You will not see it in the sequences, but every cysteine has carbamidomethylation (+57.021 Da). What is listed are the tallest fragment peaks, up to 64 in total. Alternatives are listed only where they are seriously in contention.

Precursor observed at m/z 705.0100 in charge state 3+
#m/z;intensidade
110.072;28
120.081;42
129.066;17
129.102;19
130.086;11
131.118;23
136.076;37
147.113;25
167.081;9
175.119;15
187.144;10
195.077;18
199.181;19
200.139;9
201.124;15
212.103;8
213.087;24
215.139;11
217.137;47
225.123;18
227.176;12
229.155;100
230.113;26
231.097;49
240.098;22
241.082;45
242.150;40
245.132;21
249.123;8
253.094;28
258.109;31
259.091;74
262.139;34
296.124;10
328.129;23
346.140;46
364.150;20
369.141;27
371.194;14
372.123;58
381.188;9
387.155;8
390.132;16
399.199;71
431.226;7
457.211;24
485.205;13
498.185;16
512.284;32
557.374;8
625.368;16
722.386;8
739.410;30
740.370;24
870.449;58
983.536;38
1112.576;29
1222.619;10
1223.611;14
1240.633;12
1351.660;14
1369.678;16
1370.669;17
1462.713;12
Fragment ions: y1 at 147.113 | y2 at 262.139 | y3 at 399.199 | y4 at 512.284 | y5 at 625.368 | y6 at 739.410 | y7 at 870.449 | y8 at 983.536 | y9 at 1112.576 | y10 at 1240.633 | y11 at 1369.678 | b2 at 259.091 | b3 at 390.132 | y1-H2O at 129.102 | y1-NH3 at 130.086 | y3-H2O at 381.188 | y6-NH3 at 722.386 | y10-H2O at 1222.619 | y10-NH3 at 1223.611 | y11-H2O at 1351.660 | y12-H2O 2+ at 740.370 | b2-H2O at 241.082 | b3-H2O at 372.123 | b4-H2O at 485.205 | a2 at 231.097 | int IL-CO at 199.181 | int MI-CO at 217.137 | int IL at 227.176 | int QE-CO at 230.113 | int QE-H2O at 240.098 | int LQ at 242.150 | int MI at 245.132 | int HD at 253.094 | int QE at 258.109 | int EQE-H2O at 369.141 | int LQE at 371.194 | int EQE at 387.155 | imm. H at 110.072 | y11 M+1 at 1370.669
Candidate: EEMILQEQELMNLLHDK (prob. 90%)
Chemical formula: C90H149N23O31S2; Calculated mass: 2112.0231 Da; Precursor error: -7.1 ppm; Intensity explained: 67%; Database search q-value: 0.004; Precursor neutral mass: 2112.008 Da

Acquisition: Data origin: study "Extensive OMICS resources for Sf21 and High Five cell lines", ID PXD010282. Species in the dataset: Spodoptera frugiperda and Trichoplusia ni. Sample details: strain: Sf21; material: cells; extract: tryptic peptides, high pH reversed-phase prefractionated; method: MaxQuant Andromeda peak list, HCD FTMS. Proteins were digested with trypsin. Fragment peaks have been charge-reduced to 1+ wherever their charge could be determined.